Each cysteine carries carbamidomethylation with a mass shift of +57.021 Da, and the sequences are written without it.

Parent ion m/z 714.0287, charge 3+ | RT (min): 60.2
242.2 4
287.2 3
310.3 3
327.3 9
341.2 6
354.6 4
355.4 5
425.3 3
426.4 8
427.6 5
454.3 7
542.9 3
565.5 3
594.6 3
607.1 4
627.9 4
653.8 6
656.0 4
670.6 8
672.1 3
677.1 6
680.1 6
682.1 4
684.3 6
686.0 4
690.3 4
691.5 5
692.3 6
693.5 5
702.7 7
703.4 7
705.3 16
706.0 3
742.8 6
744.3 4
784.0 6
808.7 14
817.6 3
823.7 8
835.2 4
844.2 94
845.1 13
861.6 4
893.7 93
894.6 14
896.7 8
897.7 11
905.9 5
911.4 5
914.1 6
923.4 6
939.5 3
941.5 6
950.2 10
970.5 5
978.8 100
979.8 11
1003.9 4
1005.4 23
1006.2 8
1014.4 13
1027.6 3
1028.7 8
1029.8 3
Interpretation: LAGLVAEDFVREYGCEAKL 99%
Modifications: only the fixed ones; Formula: C95H150N24O30S; Cleavages seen: 6 of 18; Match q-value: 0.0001; From protein: RESC1/2 CYTH-like domain-containing protein (Tb07.22O10.680, Q57XL7); Location: 455-473; Observed mass: 2139.064 Da
Marked peaks:
327.3,a4
355.4,b4
426.4,a5
454.3,b5
670.6,b18^3+ or y18-H2O^3+
808.7,y13^2+
844.2,y14^2+
893.7,y15^2+
950.2,y16^2+
978.8,y17^2+
1014.4,y18^2+

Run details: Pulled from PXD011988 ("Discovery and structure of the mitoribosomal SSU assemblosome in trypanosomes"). The sample under study is from Trypanosoma brucei brucei TREU927. The sample: strain: TREU927; material: affinity-purified mitoribosomal small subunit assembly intermediate. Digestion of the proteins employed trypsin. The instrument was LTQ Orbitrap Elite. The fragment scans are low resolution (about ±0.5 m/z).